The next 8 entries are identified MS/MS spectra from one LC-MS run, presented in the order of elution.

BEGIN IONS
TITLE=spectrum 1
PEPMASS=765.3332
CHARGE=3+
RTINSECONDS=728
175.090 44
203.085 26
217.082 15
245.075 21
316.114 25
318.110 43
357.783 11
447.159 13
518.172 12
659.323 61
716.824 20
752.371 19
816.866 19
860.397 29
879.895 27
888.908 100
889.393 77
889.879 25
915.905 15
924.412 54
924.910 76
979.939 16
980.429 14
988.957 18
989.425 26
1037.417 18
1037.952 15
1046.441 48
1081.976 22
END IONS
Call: MADEAGSEADHEGTHSTKRGHA [probable]
Calculated monoisotopic mass: 2292.9778 Da | Precursor mass error: -0.0 ppm
Fragment ions:
- 659.323: y12(2+)
- 716.824: y13(2+)
- 816.866: y15(2+)
- 860.397: y16(2+)
- 888.908: y17(2+)
- 924.412: y18(2+)
- 988.957: y19(2+)
- 1046.441: y20(2+)
- 1081.976: y21(2+)
- 203.085: b2
- 318.110: b3
- 447.159: b4
- 879.895: y17-H2O(2+)
- 915.905: y18-NH3(2+)
- 979.939: y19-H2O(2+)
- 980.429: y19-NH3(2+)
- 1037.952: y20-NH3(2+)
- 175.090: a2
- 217.082: internal SE
- 245.075: internal DE
- 316.114: internal ADE
- 924.910: y18(2+) M+1

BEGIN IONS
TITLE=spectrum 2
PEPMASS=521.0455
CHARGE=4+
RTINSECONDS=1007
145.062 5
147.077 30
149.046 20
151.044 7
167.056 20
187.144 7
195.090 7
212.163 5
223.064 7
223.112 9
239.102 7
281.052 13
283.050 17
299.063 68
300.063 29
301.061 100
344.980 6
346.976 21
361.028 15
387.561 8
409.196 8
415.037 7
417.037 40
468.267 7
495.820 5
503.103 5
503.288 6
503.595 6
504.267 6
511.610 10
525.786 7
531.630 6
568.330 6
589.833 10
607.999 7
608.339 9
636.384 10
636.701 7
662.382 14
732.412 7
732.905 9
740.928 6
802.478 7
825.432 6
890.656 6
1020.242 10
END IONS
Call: RKFKHTHDKTALKETLGA [probable]
Calculated monoisotopic mass: 2080.1542 Da | Precursor mass error: -0.6 ppm
Fragment ions:
- 147.077: y2
- 802.478: y8
- 468.267: b7(2+)
- 525.786: b8(2+)
- 589.833: b9(2+)
- 732.412: b12(2+)
- 607.999: b15(3+)
- 608.339: b15(3+) M+1

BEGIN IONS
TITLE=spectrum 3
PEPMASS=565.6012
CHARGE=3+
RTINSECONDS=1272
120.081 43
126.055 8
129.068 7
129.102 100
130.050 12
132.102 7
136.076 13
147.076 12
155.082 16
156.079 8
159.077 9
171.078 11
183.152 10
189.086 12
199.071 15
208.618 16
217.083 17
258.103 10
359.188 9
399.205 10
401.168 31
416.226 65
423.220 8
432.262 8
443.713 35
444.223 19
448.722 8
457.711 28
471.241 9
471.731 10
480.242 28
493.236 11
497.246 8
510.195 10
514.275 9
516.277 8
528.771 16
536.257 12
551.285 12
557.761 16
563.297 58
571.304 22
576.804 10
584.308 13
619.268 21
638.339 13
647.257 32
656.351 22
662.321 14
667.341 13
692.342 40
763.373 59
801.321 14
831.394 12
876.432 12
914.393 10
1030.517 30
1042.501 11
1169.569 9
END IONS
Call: ESSSHHPGIAEFPSRG [probable]
Calculated monoisotopic mass: 1693.7808 Da | Precursor mass error: +0.5 ppm
Fragment ions:
- 416.226: y4
- 208.618: y4(2+)
- 563.297: y5
- 692.342: y6
- 763.373: y7
- 1030.517: y10
- 584.308: y11(2+)
- 217.083: b2
- 399.205: y4-NH3
- 199.071: b2-H2O
- 510.195: b5-H2O
- 647.257: b6-H2O
- 801.321: b8-H2O
- 401.168: b8-H2O(2+)
- 457.711: b9-H2O(2+)
- 493.236: b10-H2O(2+)
- 557.761: b11-H2O(2+)
- 189.086: a2
- 155.082: internal PG
- 120.081: F immonium

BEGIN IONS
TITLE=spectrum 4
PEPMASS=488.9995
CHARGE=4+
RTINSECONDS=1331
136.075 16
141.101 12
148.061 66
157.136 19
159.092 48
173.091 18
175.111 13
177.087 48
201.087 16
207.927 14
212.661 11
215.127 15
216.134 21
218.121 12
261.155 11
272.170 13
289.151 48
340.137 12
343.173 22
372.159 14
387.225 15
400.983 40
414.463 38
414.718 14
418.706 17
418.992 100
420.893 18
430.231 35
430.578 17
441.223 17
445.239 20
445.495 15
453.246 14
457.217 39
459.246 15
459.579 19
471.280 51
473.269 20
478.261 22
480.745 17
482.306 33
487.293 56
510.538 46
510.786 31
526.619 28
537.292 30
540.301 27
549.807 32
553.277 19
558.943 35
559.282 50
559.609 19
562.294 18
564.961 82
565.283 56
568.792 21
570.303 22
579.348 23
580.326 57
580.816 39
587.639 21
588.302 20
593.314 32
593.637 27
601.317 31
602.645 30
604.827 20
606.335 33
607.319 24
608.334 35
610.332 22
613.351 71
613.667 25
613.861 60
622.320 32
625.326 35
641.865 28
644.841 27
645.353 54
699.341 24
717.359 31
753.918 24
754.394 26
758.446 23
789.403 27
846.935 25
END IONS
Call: RGENLEHLRNKTEDLE [confident]
Calculated monoisotopic mass: 1951.9712 Da | Precursor mass error: -1.2 ppm
Fragment ions:
- 148.061: y1
- 343.173: b3
- 457.217: b4
- 570.303: b5
- 699.341: b6
- 418.706: b7(2+)
- 789.403: b13(2+)
- 526.619: b13(3+)
- 846.935: b14(2+)
- 564.961: b14(3+)
- 602.645: b15(3+)
- 553.277: b5-NH3
- 601.317: b10-H2O(2+)

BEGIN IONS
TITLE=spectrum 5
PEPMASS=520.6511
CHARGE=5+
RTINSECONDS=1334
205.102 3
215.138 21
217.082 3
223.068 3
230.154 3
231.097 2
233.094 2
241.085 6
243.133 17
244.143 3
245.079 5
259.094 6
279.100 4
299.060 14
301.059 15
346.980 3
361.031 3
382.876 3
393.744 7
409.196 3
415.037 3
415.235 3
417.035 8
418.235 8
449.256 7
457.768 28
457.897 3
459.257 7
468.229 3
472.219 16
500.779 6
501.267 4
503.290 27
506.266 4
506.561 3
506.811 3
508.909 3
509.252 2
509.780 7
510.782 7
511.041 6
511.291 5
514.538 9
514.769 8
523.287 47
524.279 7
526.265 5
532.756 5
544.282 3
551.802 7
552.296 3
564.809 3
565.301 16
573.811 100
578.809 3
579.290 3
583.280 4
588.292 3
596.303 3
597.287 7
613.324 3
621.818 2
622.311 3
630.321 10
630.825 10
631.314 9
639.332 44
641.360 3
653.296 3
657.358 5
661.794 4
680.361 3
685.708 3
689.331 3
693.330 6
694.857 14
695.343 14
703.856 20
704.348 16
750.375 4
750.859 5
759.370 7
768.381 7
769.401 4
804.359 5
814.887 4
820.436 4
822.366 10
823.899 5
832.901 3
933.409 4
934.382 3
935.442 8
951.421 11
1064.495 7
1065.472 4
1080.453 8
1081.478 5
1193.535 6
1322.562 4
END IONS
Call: IETKGQYDEEEMTMQQAKRRQ [confident]
Calculated monoisotopic mass: 2598.2166 Da | Precursor mass error: +1.0 ppm
Fragment ions:
- 393.744: y6(2+)
- 457.768: y7(2+)
- 523.287: y8(2+)
- 573.811: y9(2+)
- 382.876: y9(3+)
- 639.332: y10(2+)
- 703.856: y11(2+)
- 768.381: y12(2+)
- 832.901: y13(2+)
- 243.133: b2
- 657.358: b6
- 820.436: b7
- 935.442: b8
- 468.229: b8(2+)
- 1064.495: b9
- 532.756: b9(2+)
- 1193.535: b10
- 1322.562: b11
- 661.794: b11(2+)
- 449.256: y7-NH3(2+)
- 514.769: y8-NH3(2+)
- 564.809: y9-H2O(2+)
- 565.301: y9-NH3(2+)
- 630.321: y10-H2O(2+)
- 630.825: y10-NH3(2+)
- 694.857: y11-H2O(2+)
- 695.343: y11-NH3(2+)
- 759.370: y12-H2O(2+)
- 823.899: y13-H2O(2+)
- 511.291: b5-H2O
- 215.138: a2
- 205.102: internal MT-CO
- 217.082: internal DE-CO
- 231.097: internal ET
- 233.094: internal MT
- 241.085: internal EE-H2O
- 245.079: internal DE
- 259.094: internal EE
- 279.100: internal YD

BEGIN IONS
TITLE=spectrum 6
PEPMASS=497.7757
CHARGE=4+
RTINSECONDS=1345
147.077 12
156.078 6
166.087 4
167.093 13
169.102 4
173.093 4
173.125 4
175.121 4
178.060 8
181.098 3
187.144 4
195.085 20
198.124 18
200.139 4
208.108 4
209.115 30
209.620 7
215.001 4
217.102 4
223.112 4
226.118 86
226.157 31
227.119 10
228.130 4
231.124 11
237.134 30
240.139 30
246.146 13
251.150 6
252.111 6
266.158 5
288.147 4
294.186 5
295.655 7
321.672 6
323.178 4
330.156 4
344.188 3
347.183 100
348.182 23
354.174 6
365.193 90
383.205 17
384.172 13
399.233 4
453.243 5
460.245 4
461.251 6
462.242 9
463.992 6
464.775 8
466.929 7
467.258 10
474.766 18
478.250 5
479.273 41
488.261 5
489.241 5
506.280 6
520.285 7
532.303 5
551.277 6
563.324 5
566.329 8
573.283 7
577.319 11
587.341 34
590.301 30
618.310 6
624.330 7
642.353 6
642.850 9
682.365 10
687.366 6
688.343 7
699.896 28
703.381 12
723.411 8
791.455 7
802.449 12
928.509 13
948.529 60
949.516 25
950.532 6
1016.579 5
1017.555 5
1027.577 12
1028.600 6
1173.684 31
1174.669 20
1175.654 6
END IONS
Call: HVQPQPQPKPQVQLHVQ [confident]
Calculated monoisotopic mass: 1987.0752 Da | Precursor mass error: -0.7 ppm
Fragment ions:
- 147.077: y1
- 246.146: y2
- 383.205: y3
- 723.411: y6
- 948.529: y8
- 474.766: y8(2+)
- 1173.684: y10
- 587.341: y10(2+)
- 699.896: y12(2+)
- 466.929: y12(3+)
- 237.134: b2
- 365.193: b3
- 462.242: b4
- 590.301: b5
- 295.655: b5(2+)
- 687.366: b6
- 344.188: b6(2+)
- 642.850: y11-NH3(2+)
- 347.183: b3-H2O
- 223.112: b4-NH3(2+)
- 573.283: b5-NH3
- 624.330: b11-H2O(2+)
- 198.124: internal QP-CO
- 226.118: internal QP
- 226.157: internal PK
- 251.150: internal LH
- 453.243: internal VQPQ
- 566.329: internal PQVQL
- 227.119: internal QP M+1

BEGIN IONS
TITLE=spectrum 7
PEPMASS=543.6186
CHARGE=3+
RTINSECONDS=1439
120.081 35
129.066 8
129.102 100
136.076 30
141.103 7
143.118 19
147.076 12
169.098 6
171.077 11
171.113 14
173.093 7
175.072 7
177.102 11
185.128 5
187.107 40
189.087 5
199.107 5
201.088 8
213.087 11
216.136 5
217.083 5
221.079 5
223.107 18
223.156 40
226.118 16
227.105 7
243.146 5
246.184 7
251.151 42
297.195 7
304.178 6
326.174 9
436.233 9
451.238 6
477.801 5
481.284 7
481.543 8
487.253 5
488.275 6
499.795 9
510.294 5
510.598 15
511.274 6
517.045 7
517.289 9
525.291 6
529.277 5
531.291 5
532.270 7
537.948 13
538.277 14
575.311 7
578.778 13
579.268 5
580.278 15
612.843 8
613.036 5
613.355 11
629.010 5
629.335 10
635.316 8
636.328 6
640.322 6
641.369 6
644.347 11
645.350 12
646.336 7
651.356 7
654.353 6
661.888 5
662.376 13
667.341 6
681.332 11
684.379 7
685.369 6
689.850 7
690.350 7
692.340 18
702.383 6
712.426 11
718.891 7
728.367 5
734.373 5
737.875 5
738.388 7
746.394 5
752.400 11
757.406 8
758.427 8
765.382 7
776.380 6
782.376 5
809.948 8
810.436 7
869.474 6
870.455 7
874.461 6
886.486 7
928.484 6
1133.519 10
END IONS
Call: HLAEEYGERAINKV [confident]
Calculated monoisotopic mass: 1627.8318 Da | Precursor mass error: +1.3 ppm
Fragment ions:
- 246.184: y2
- 525.291: y9(2+)
- 689.850: y12(2+)
- 746.394: y13(2+)
- 251.151: b2
- 451.238: b4
- 226.118: b4(2+)
- 580.278: b5
- 578.778: b10(2+)
- 635.316: b11(2+)
- 692.340: b12(2+)
- 869.474: y8-NH3
- 681.332: y12-NH3(2+)
- 737.875: y13-NH3(2+)
- 304.178: b3-H2O
- 223.156: a2
- 537.948: prec-NH3(3+)
- 136.076: Y immonium
- 538.277: prec-NH3(3+) M+1
- 690.350: y12(2+) M+1

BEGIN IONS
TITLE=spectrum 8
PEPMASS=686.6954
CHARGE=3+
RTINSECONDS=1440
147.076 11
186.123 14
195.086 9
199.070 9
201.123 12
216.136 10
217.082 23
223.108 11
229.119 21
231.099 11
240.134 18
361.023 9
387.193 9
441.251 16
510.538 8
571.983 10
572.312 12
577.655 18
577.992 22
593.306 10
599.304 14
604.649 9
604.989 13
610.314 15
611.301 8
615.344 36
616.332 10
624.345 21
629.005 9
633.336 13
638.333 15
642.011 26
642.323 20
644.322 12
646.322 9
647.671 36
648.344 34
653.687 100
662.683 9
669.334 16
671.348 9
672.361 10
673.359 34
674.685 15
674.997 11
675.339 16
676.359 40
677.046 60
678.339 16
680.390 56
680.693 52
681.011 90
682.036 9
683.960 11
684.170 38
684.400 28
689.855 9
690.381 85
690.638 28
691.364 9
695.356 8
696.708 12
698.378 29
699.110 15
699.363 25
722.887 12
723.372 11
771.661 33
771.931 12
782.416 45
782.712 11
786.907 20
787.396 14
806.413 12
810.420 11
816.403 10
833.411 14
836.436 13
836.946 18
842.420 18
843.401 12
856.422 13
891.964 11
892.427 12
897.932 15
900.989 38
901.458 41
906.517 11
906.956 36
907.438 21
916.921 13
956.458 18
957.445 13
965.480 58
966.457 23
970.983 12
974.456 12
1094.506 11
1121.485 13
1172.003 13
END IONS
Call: KEEVKSFMDRKKGFTEV [probable]
Calculated monoisotopic mass: 2057.0616 Da | Precursor mass error: +1.4 ppm
Fragment ions:
- 786.907: y13(2+)
- 836.436: y14(2+)
- 965.480: y16(2+)
- 1094.506: b9
- 689.855: b11(2+)
- 782.416: b13(2+)
- 970.983: b16(2+)
- 229.119: y2-H2O
- 891.964: y15-H2O(2+)
- 956.458: y16-H2O(2+)
- 240.134: b2-H2O
- 680.693: prec-H2O(3+)
- 681.011: prec-NH3(3+)

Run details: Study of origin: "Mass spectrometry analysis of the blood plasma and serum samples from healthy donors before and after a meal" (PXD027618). Source organism: Homo sapiens. Recorded for this sample: material: blood serum; clinical group: healthy; extract: endogenous peptides (below 10 kDa ultrafiltrate, C18 desalted). The spectra come from peptides that were not subjected to protease digestion. Mass spectrometer used: Q Exactive HF.